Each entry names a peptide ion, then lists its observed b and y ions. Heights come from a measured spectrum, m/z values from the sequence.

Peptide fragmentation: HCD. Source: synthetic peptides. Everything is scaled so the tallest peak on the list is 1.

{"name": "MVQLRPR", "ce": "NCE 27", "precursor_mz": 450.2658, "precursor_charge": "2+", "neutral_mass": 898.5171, "moz": [175.1190, 231.1162, 272.1717, 335.2114, 359.1747, 384.7456, 428.2728, 541.3569, 628.3599, 669.4155], "RelativeIntensity": [1.00, 0.74, 0.59, 0.78, 0.50, 0.53, 0.26, 0.27, 0.36, 0.65], "label": ["y1", "b2", "y2", "y5++", "b3", "y6++", "y3", "y4", "b5", "y5"]}

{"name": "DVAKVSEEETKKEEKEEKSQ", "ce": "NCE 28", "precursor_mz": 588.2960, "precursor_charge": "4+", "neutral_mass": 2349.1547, "moz": [147.0764, 215.1026, 234.1084, 286.1397, 374.6954, 421.5577, 439.2167, 455.2403, 491.2460, 513.3031, 541.2687, 567.7855, 577.6318, 584.2829, 613.2936, 620.2886, 620.6459, 631.8329, 646.3163, 682.3568, 689.0147, 706.3585, 712.6937, 729.3777, 735.3691, 919.4367, 968.9709, 987.4630], "RelativeIntensity": [0.71, 0.27, 0.08, 0.03, 0.04, 0.04, 0.11, 0.15, 0.07, 0.06, 0.16, 0.06, 0.22, 0.92, 0.19, 0.08, 0.09, 0.09, 0.25, 0.12, 0.23, 0.10, 1.00, 0.11, 0.11, 0.08, 0.07, 0.04], "label": ["y1", "b2", "y2", "b3", "y6++", "y10+++", "y7++", "y11+++", "y4", "b5", "y13+++", "y9++", "b15+++", "y14+++", "y15+++", "y5", "b16+++", "y10++", "y16+++", "y11++", "y17+++", "b18+++", "y18+++", "b7", "b19+++", "y15++", "y16++", "b9"]}

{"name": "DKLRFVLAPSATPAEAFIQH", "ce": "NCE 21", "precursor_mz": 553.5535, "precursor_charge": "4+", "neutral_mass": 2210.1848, "moz": [156.0768, 272.6476, 284.1353, 308.1661, 372.6874, 376.5573, 397.2194, 433.9188, 436.7713, 456.7323, 466.2697, 472.2898, 489.9488, 507.2562, 520.8162, 532.9630, 544.2878, 556.6420, 564.3322, 599.8508, 615.3250, 634.8171, 650.3746, 670.3357, 698.9010, 699.3932, 734.4196, 744.3675, 759.4512, 798.9409, 815.4046, 834.4594, 872.5353, 907.9936, 912.4574, 943.5724], "RelativeIntensity": [0.07, 0.04, 0.05, 0.04, 0.03, 0.01, 0.11, 0.09, 0.01, 1.00, 0.03, 0.05, 0.06, 0.06, 0.01, 0.09, 0.27, 0.05, 0.07, 0.44, 0.22, 0.01, 0.93, 0.01, 0.01, 0.01, 0.15, 0.19, 0.01, 0.16, 0.09, 0.10, 0.02, 0.01, 0.21, 0.05], "label": ["y1", "y4++", "y2", "y5++", "y6++", "b10+++", "y3", "b12+++", "b7++", "y8++", "b13+++", "b8++", "b14+++", "y9++", "b9++", "b15+++", "y4", "b16+++", "b10++", "b11++", "y5", "y12++", "b12++", "y13++", "b13++", "y19+++", "b14++", "y6", "b6", "b15++", "y7", "b16++", "b7", "b17++", "y8", "b8"]}

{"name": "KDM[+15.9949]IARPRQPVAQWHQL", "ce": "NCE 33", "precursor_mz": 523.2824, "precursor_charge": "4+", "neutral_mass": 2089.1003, "moz": [132.1019, 244.1292, 260.1605, 366.1971, 371.5380, 391.1646, 397.2194, 436.9117, 460.5907, 492.7740, 503.2769, 529.6270, 556.8033, 565.3033, 567.3216, 583.2987, 605.3297, 610.9897, 616.3334, 654.6757, 690.3824, 711.3573, 754.4117, 782.3944, 793.9368, 847.4514], "RelativeIntensity": [0.34, 0.13, 0.35, 0.09, 0.04, 0.04, 0.16, 0.04, 0.04, 0.07, 1.00, 0.03, 0.03, 0.14, 0.04, 0.60, 0.13, 0.44, 0.12, 0.48, 0.12, 0.06, 0.33, 0.09, 0.04, 0.29], "label": ["y1", "b2", "y2", "b6++", "b9+++", "b3", "y3", "b11+++", "b12+++", "b8++", "b13+++", "y13+++", "b9++", "b14+++", "y14+++", "y4", "b10++", "b15+++", "y15+++", "y16+++", "b12++", "y5", "b13++", "y6", "y13++", "b14++"]}

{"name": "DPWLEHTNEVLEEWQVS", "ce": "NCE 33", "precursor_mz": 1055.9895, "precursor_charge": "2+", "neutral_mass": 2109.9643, "moz": [106.0499, 205.1183, 213.0870, 333.1768, 399.1663, 512.2504, 519.2562, 561.7462, 611.2804, 641.2930, 667.8224, 732.3437, 778.3519, 796.8650, 879.3995, 889.9047, 890.4254, 953.9340, 993.4424, 1122.4851, 1221.5535, 1334.6376, 1463.6802, 1592.7228], "RelativeIntensity": [0.15, 0.09, 0.10, 0.12, 0.33, 0.15, 0.05, 0.69, 0.63, 0.22, 0.42, 0.42, 0.22, 0.21, 0.26, 0.12, 0.05, 0.05, 0.13, 0.73, 1.00, 0.41, 0.21, 0.13], "label": ["y1", "y2", "b2", "y3", "b3", "b4", "y4", "b9++", "b10++", "b5", "b11++", "b12++", "b6", "b13++", "b7", "b14++", "y7", "b15++", "b8", "b9", "b10", "b11", "b12", "b13"]}

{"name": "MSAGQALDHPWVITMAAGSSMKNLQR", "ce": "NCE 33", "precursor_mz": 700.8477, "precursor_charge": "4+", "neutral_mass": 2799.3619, "moz": [175.1190, 219.0798, 290.1169, 303.1775, 510.7664, 530.3045, 546.2849, 581.8035, 647.3237, 658.3995, 659.3181, 676.3486, 697.8476, 752.3856, 754.3718, 754.3896, 776.0647, 789.4399, 803.9238, 837.7580, 861.4371, 876.4720, 890.4478, 896.9635, 945.4899, 963.5040, 1020.5255, 1071.5328, 1091.5626, 1162.5997, 1163.5934, 1293.6403, 1394.6879, 1507.7362, 1507.7720], "RelativeIntensity": [1.00, 0.44, 0.15, 0.13, 0.25, 0.25, 0.33, 0.39, 0.35, 0.28, 0.15, 0.14, 0.28, 0.19, 0.23, 0.23, 0.12, 0.24, 0.10, 0.10, 0.27, 0.38, 0.27, 0.10, 0.53, 0.40, 0.86, 0.19, 0.64, 0.49, 0.35, 0.25, 0.17, 0.09, 0.09], "label": ["y1", "b2", "b3", "y2", "y9++", "y4", "y10++", "y11++", "y12++", "y5", "b7", "y18+++", "y13++", "y20+++", "b14++", "y14++", "y21+++", "y6", "y15++", "y23+++", "y24+++", "y7", "y25+++", "y16++", "y17++", "y8", "y9", "y19++", "y10", "y11", "y21++", "y12", "y13", "b14", "y14"]}

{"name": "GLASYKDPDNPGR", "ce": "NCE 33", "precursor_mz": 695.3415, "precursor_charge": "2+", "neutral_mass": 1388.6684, "moz": [171.1128, 175.1190, 232.1404, 242.1499, 328.1616, 329.1932, 443.2361, 449.7225, 474.2271, 492.2453, 531.2485, 531.2542, 558.2631, 574.7702, 610.2888, 620.3402, 655.3158, 666.8307, 735.3672, 770.3428, 898.4377, 947.4469, 1061.4899, 1061.5011, 1148.5331, 1219.5702], "RelativeIntensity": [0.20, 0.05, 0.01, 0.11, 0.01, 0.17, 0.33, 0.09, 0.05, 0.02, 0.04, 0.04, 0.01, 0.10, 0.14, 0.01, 1.00, 0.02, 0.21, 0.32, 0.24, 0.04, 0.14, 0.14, 0.09, 0.06], "label": ["b2", "y1", "y2", "b3", "y6++", "y3", "y4", "y8++", "b9++", "b5", "b10++", "y9++", "y5", "y10++", "y11++", "b6", "y6", "y12++", "b7", "y7", "y8", "b9", "b10", "y9", "y10", "y11"]}

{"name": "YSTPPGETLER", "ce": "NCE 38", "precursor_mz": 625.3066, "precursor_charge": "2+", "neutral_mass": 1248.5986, "moz": [175.1190, 251.1026, 304.1616, 401.2087, 417.2456, 449.7351, 518.2933, 647.3359, 704.3574, 801.4101, 898.4629, 999.5106, 1086.5426], "RelativeIntensity": [0.14, 0.04, 0.02, 0.42, 0.02, 0.55, 0.11, 0.05, 0.34, 1.00, 0.42, 0.05, 0.05], "label": ["y1", "b2", "y2", "y7++", "y3", "y8++", "y4", "y5", "y6", "y7", "y8", "y9", "y10"]}

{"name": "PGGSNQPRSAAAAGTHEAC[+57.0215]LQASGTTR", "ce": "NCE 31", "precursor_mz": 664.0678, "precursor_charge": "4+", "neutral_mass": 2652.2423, "moz": [155.0815, 175.1190, 212.1030, 276.1666, 299.1350, 360.6854, 377.2143, 397.6988, 413.1779, 434.2358, 441.2148, 476.7334, 487.5712, 512.2520, 521.2678, 530.5853, 541.2365, 547.7705, 554.2644, 583.2891, 592.3049, 607.6080, 611.7998, 638.2892, 645.3026, 662.3237, 665.8121, 687.9888, 705.0116, 716.3359, 720.3635, 730.8531, 744.8466, 747.6978, 780.3652, 785.7121, 795.3744, 830.8929, 833.4476, 833.7300, 851.4023, 852.7371, 910.9083, 967.4503, 993.4782, 1031.4796, 1064.5153, 1193.5579, 1222.5923, 1323.6400, 1330.6168], "RelativeIntensity": [0.24, 0.13, 0.09, 0.03, 0.04, 0.01, 0.03, 0.01, 0.03, 0.14, 0.02, 0.05, 0.27, 0.12, 0.45, 0.53, 0.06, 0.14, 0.37, 0.10, 0.57, 0.26, 0.17, 0.02, 0.06, 0.17, 0.24, 0.09, 0.06, 0.03, 0.58, 0.05, 0.04, 0.02, 0.05, 0.04, 0.09, 0.08, 0.35, 0.21, 0.04, 1.00, 0.10, 0.07, 0.40, 0.02, 0.55, 0.31, 0.03, 0.02, 0.05], "label": ["b2", "y1", "b3", "y2", "b4", "y7++", "y3", "b8++", "b5", "y4", "b9++", "b10++", "b16+++", "b11++", "y5", "b17+++", "b6", "b12++", "b18+++", "b13++", "y6", "b19+++", "b14++", "b7", "b20+++", "b15++", "y12++", "b21+++", "y21+++", "y13++", "y7", "b16++", "y14++", "y22+++", "y15++", "y23+++", "b17++", "b18++", "y8", "y25+++", "y17++", "y26+++", "b19++", "b20++", "y9", "b21++", "y10", "y11", "b14", "b15", "y12"]}

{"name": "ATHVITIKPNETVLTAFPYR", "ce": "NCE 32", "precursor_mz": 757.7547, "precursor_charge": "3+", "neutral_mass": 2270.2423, "moz": [175.1190, 310.1510, 409.2194, 435.2350, 522.3035, 582.3035, 623.3511, 653.3406, 754.3882, 768.4145, 867.4723, 875.4803, 932.0223, 966.5407, 967.5410, 981.5566, 1067.5884, 1407.7267], "RelativeIntensity": [0.32, 0.93, 0.58, 0.21, 0.28, 0.40, 0.13, 0.46, 0.82, 0.34, 1.00, 0.32, 0.44, 0.24, 0.31, 0.22, 0.24, 0.76], "label": ["y1", "b3", "b4", "y3", "b5", "y4", "b6", "y5", "y6", "y13++", "y7", "y15++", "y16++", "y8", "b18++", "y17++", "y9", "y12"]}

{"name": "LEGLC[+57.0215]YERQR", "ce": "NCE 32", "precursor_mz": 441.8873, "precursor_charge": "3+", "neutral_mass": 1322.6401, "moz": [175.1190, 230.1430, 243.1339, 300.1554, 303.1775, 376.1959, 456.2112, 459.2786, 512.7533, 541.2640, 605.7853, 751.3846, 911.4152], "RelativeIntensity": [0.08, 0.04, 0.07, 0.01, 0.04, 0.02, 0.08, 0.02, 0.04, 1.00, 0.66, 0.02, 0.01], "label": ["y1", "y3++", "b2", "b3", "y2", "y5++", "y6++", "y3", "y7++", "y8++", "y9++", "y5", "y6"]}